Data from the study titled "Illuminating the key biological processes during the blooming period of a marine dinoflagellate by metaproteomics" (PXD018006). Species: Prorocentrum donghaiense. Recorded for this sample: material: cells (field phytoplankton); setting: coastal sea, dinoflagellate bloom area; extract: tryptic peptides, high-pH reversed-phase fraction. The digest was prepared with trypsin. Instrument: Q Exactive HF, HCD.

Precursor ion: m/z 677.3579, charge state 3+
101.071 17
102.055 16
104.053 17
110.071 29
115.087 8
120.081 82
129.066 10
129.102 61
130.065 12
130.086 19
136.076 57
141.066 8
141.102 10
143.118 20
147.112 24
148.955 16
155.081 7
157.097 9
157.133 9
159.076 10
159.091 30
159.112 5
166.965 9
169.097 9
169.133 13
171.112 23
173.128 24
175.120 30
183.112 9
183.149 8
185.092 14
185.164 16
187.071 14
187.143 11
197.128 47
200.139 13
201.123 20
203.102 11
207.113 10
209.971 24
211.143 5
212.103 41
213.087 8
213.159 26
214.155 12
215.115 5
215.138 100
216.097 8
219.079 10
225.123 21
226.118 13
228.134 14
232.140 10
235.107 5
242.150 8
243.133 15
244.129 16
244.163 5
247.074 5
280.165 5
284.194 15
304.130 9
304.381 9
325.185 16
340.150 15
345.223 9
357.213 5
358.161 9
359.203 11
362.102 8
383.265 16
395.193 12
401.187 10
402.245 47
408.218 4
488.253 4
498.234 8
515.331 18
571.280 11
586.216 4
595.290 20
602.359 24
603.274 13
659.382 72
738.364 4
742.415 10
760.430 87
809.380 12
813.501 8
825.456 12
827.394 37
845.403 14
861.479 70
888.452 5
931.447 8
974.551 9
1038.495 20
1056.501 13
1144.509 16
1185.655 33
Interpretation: ELDMDKLPNITTGSLGLGR (0.99)
Elemental formula: C86H148N24O30S; Share of listed intensity explained: 42%; Bonds covered: 13 of 18; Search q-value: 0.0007; Observed mass: 2029.052 Da
Peak assignments:
215.138	a2
760.430	y8
659.382	y7
861.479	y9
402.245	y4
827.394	b7-H2O
1185.655	y12
175.120	y1
602.359	y6
225.123	b2-H2O
1038.495	b9-H2O
515.331	y5
104.053	M immonium
102.055	a1
325.185	internal LPN
243.133	b2
340.150	b3-H2O
284.194	internal LGL
845.403	b7
228.134	internal GLG
1056.501	b9
232.140	y2
742.415	y8-H2O
974.551	y10
345.223	y3
358.161	b3
362.102	internal DMD
215.115	y2-NH3
357.213	internal DKL
586.216	b5-H2O
488.253	internal MDKL